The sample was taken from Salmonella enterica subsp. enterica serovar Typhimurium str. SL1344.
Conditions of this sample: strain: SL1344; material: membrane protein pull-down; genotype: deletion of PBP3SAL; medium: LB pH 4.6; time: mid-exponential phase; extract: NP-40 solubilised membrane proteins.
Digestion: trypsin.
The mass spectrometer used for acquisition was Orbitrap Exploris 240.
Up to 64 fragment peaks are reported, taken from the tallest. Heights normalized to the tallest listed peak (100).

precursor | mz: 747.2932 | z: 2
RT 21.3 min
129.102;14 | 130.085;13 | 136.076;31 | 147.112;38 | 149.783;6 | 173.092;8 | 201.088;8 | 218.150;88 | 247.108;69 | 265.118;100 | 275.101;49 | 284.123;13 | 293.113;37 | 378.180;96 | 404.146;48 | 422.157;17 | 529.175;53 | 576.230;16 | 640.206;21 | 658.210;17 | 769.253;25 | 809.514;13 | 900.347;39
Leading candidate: EYEATLEEC[+47.9847]C[+57.0215]AK
Confidence in the match: good, 90%
Modified residues: trioxidation on C9 and carbamidomethylation on C10 | Molecular formula: C59H92N14O27S2 | Calculated mass: 1492.5698 Da | Mass error: +1.4 ppm | Intensity explained: 88% | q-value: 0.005 | Taxon: Bos taurus
Annotated peaks: 265.118: a2, 378.180: y3, 218.150: y2, 529.175: y4, 275.101: b2-18, 404.146: b3-18, 900.347: y7, 147.112: y1, 293.113: b2, 136.076: imm. Y, 769.253: y6-18, 640.206: y5-18, 422.157: b3, 658.210: y5, 576.230: b5-18, 129.102: y1-18, 130.085: y1-17, 201.088: internal EA, 173.092: internal AT